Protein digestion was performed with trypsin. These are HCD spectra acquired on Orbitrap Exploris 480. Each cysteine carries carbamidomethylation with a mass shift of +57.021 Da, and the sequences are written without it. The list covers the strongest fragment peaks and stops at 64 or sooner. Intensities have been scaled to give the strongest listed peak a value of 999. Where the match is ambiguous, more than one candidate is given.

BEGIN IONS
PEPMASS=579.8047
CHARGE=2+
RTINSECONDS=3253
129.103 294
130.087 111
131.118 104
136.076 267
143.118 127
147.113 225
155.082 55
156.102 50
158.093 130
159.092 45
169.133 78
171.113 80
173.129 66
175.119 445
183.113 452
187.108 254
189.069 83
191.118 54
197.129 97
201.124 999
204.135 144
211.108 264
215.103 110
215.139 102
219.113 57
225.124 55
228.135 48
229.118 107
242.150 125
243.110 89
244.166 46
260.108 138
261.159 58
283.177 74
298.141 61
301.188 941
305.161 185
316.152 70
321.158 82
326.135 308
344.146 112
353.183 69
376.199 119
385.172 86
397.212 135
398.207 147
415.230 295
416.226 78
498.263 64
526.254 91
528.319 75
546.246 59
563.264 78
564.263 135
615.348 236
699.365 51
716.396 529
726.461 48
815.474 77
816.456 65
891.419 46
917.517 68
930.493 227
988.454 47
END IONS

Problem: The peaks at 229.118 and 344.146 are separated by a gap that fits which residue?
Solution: Peak-to-peak difference 115.028; matches aspartate (D), residue mass 115.027.

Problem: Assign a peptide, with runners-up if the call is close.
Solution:
1. EVDVTSINPGK, probability 99%

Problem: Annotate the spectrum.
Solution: a2 = 201.124, y3 = 301.188, y7 = 716.396, b3-18 = 326.135, y4 = 415.230, y1-18 = 129.103, b2-18 = 211.108, y2-17 = 187.108, y6 = 615.348, y9 = 930.493, y1 = 147.113, y4-17 = 398.207, y2 = 204.135, b3 = 344.146, y1-17 = 130.087, VD internal = 215.103, b2 = 229.118, b5-18 = 526.254, y5 = 528.319, y3-18 = 283.177, a3 = 316.152, PG internal = 155.082, y7-17 = 699.365, IN internal = 228.135

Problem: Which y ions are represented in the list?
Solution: y1, y2, y3, y4, y5, y6, y7 and y9.

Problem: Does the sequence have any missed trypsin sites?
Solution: No, none.

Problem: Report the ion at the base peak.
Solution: The peak at m/z 201.124 is a2: the first 2 residues (EV), charge 1+, minus CO.